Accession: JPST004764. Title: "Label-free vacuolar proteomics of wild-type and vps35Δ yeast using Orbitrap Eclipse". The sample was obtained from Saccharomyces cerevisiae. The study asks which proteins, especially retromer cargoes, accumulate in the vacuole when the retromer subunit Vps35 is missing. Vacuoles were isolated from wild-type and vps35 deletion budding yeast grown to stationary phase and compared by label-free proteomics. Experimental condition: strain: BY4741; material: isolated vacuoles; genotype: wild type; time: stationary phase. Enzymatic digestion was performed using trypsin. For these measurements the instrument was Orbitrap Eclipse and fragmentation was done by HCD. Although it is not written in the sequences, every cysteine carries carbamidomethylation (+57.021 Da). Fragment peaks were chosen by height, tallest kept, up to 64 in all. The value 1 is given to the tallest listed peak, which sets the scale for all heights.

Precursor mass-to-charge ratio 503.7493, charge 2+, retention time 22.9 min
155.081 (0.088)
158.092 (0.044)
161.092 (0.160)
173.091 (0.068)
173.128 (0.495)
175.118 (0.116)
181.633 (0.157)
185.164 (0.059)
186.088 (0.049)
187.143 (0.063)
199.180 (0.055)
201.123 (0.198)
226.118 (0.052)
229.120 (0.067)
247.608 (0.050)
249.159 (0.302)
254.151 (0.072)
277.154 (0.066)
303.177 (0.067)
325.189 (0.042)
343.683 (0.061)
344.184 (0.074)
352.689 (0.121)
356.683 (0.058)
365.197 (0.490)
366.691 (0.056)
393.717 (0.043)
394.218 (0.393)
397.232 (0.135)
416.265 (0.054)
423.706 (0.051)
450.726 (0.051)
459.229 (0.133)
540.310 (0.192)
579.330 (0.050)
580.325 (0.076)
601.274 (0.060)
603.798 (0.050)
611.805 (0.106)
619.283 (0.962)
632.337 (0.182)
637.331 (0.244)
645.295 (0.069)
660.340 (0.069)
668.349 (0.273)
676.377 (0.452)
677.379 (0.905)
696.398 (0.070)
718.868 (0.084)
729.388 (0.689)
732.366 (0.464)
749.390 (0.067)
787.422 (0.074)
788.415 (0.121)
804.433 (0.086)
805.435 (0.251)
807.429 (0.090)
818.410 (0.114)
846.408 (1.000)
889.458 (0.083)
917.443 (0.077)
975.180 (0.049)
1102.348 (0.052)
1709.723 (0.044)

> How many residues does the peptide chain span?
The peptide has 9 residues.

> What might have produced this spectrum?
- ARFEDLNAA, 90%

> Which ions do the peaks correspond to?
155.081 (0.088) ?
158.092 (0.044) ?
161.092 (0.160) y2
173.091 (0.068) ?
173.128 (0.495) ?
175.118 (0.116) ?
181.633 (0.157) ?
185.164 (0.059) ?
186.088 (0.049) ?
187.143 (0.063) ?
199.180 (0.055) ?
201.123 (0.198) ?
226.118 (0.052) ?
229.120 (0.067) ?
247.608 (0.050) ?
249.159 (0.302) ?
254.151 (0.072) ?
277.154 (0.066) ?
303.177 (0.067) ?
325.189 (0.042) ?
343.683 (0.061) ?
344.184 (0.074) ?
352.689 (0.121) ?
356.683 (0.058) ?
365.197 (0.490) ?
366.691 (0.056) b6++
393.717 (0.043) ?
394.218 (0.393) ?
397.232 (0.135) ?
416.265 (0.054) ?
423.706 (0.051) b7++
450.726 (0.051) ?
459.229 (0.133) b8++
540.310 (0.192) ?
579.330 (0.050) ?
580.325 (0.076) ?
601.274 (0.060) b5-H2O
603.798 (0.050) ?
611.805 (0.106) ?
619.283 (0.962) b5
632.337 (0.182) ?
637.331 (0.244) ?
645.295 (0.069) ?
660.340 (0.069) ?
668.349 (0.273) ?
676.377 (0.452) ?
677.379 (0.905) ?
696.398 (0.070) ?
718.868 (0.084) ?
729.388 (0.689) ?
732.366 (0.464) b6
749.390 (0.067) ?
787.422 (0.074) ?
788.415 (0.121) ?
804.433 (0.086) ?
805.435 (0.251) ?
807.429 (0.090) ?
818.410 (0.114) a7
846.408 (1.000) b7
889.458 (0.083) ?
917.443 (0.077) b8
975.180 (0.049) ?
1102.348 (0.052) ?
1709.723 (0.044) ?